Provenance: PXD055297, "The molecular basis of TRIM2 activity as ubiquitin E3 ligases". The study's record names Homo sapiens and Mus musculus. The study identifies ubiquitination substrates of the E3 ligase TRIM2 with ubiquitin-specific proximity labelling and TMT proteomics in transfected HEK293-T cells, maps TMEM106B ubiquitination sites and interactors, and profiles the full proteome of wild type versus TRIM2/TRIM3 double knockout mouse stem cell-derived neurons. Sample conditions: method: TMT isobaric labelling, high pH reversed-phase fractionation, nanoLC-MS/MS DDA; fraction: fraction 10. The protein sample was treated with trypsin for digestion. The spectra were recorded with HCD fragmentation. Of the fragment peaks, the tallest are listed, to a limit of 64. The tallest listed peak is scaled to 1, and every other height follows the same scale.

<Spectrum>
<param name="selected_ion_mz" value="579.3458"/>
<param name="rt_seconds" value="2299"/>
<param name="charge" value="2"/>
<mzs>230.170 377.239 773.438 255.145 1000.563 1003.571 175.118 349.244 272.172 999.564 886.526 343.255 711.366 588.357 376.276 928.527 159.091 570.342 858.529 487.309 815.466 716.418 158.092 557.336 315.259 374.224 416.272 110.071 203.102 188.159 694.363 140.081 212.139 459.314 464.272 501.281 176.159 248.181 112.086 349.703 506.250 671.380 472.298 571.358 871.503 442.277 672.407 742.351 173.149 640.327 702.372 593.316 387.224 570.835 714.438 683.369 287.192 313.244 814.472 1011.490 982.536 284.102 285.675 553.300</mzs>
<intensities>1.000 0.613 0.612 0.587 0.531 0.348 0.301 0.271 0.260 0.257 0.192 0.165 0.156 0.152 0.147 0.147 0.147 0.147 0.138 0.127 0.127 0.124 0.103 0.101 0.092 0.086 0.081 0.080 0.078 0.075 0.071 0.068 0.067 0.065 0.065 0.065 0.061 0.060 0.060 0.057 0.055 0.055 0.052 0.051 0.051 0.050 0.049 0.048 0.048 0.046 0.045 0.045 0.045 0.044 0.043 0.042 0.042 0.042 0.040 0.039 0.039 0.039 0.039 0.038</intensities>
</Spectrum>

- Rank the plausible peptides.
  [TMT6plex]-GSITQGIPR 99%

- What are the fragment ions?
  230.170	tag ion
773.438	b6
255.145	y2-NH3
175.118	y1
272.172	y2
886.526	b7
588.357	b4
570.342	y5
858.529	a7
487.309	b3
716.418	b5
158.092	y1-NH3
374.224	b2
459.314	a3
112.086	imm R-NH3
671.380	y6
871.503	y8
442.277	y4
570.835	precursor-NH3^2+
287.192	b1
285.675	y5^2+

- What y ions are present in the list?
  y1, y2, y4, y5, y6 and y8.

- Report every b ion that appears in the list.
  b1, b2, b3, b4, b5, b6 and b7.